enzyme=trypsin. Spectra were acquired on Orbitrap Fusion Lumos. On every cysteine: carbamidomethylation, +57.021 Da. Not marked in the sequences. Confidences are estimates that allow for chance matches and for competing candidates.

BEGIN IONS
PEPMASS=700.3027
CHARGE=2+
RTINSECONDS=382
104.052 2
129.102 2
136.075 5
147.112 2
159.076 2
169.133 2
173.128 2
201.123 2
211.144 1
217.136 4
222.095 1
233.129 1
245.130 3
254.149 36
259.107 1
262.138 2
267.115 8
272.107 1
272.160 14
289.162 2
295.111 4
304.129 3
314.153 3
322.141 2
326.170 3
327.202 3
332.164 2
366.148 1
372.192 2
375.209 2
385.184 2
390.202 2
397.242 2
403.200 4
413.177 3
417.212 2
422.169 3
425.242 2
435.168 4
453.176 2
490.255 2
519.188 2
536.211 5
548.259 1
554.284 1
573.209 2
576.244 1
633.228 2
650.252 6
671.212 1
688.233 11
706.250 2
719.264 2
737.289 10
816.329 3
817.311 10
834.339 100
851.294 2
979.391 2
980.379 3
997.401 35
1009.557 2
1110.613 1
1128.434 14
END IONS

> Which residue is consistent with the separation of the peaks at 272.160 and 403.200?
With a residue mass of 131.040, methionine (M) matches the gap of 131.040.

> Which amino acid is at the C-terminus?
It is lysine (K).

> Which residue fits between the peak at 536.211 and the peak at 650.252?
The peaks are 114.041 apart, matching asparagine (N) with residue mass 114.043.

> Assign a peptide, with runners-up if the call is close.
ASIMYPSNNCDK (99%)

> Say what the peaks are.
{"imm. M": 104.052, "y1-H2O": 129.102, "imm. Y": 136.075, "y1": 147.112, "b2": 159.076, "int. SI-CO": 173.128, "int. SI": 201.123, "int. IM-CO": 217.136, "int. IM": 245.130, "b3-H2O": 254.149, "y2": 262.138, "int. MY-CO": 267.115, "b3": 272.160, "int. MY": 295.111, "int. SIM-H2O": 314.153, "int. SIM": 332.164, "b4": 403.200, "int. PSNN": 413.177, "y3": 422.169, "y4-NH3": 519.188, "y4": 536.211, "int. PSNNC": 573.209, "y5-NH3": 633.228, "y5": 650.252, "int. PSNNCD": 688.233, "y6": 737.289, "y7-H2O": 816.329, "y7-NH3": 817.311, "y7": 834.339, "y8-H2O": 979.391, "y8-NH3": 980.379, "y8": 997.401, "y9": 1128.434}

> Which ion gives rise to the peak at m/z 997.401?
The peak at m/z 997.401 is the ion y8, which here means the last 8 residues (YPSNNCDK), charge 1+.

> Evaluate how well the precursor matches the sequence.
Compared with the calculated m/z (700.3027), the error amounts to 0.0 ppm.

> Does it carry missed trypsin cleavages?
None.